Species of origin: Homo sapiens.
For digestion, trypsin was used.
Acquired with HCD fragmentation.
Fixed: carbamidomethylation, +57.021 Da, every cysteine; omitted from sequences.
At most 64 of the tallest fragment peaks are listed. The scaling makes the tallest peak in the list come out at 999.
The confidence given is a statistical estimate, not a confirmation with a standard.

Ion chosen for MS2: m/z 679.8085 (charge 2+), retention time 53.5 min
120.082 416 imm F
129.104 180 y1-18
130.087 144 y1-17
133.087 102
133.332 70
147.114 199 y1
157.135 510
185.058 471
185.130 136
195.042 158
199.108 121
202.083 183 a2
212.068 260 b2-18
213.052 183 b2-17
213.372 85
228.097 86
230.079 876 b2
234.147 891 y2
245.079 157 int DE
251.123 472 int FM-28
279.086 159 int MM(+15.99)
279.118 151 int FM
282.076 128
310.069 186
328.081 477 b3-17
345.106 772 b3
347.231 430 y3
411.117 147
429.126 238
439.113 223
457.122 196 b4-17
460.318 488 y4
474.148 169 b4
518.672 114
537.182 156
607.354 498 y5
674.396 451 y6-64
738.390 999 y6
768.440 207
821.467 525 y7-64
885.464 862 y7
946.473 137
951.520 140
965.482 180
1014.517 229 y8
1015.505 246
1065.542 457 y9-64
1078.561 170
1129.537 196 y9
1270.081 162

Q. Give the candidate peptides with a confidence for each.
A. DNDEFMM(+15.99)LLSK
Confidence: very likely
Also possible: none close

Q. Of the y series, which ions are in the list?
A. y1, y2, y3, y4, y5, y6, y7, y8 and y9.

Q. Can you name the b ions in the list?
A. b2, b3 and b4.